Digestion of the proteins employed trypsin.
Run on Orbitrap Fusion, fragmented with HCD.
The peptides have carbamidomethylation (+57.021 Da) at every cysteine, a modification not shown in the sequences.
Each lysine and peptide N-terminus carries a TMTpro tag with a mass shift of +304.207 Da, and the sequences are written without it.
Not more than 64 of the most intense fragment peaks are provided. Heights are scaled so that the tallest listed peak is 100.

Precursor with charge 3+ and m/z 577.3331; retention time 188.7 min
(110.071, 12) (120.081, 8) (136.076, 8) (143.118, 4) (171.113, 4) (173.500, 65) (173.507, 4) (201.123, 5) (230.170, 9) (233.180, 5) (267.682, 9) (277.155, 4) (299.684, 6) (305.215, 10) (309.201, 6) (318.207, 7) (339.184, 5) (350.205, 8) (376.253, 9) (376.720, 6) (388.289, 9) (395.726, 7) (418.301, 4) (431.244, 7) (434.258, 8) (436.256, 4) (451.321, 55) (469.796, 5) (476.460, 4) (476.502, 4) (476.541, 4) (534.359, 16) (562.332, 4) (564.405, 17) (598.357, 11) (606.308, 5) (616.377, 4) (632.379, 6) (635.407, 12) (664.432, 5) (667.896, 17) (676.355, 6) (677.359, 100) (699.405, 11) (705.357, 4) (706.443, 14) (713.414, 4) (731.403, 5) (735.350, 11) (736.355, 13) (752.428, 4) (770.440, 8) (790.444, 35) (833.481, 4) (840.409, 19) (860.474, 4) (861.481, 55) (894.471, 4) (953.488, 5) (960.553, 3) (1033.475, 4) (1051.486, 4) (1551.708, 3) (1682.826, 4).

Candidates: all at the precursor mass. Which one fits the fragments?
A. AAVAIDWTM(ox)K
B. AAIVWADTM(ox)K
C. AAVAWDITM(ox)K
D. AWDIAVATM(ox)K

The answer is D. Matched b and y fragment ions: 6 for A, 6 for B, 6 for C and 12 for D.

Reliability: 99%
Peak identities: int(AV-28) at 143.118 | int(AV) at 171.113 | y2-64(2+) at 267.682 | y2(2+) at 299.684 | cleaved tag at 305.215 | y3-64(2+) at 318.207 | y3(2+) at 350.205 | b1 at 376.253 | y4-18(2+) at 376.720 | y1 at 451.321 | y2-64 at 534.359 | b2 at 562.332 | y2 at 598.357 | y3-64 at 635.407 | b3 at 677.359 | y3 at 699.405 | y4-64 at 706.443 | y4-18 at 752.428 | y4 at 770.440 | b4 at 790.444 | a5 at 833.481 | b5 at 861.481 | b6 at 960.553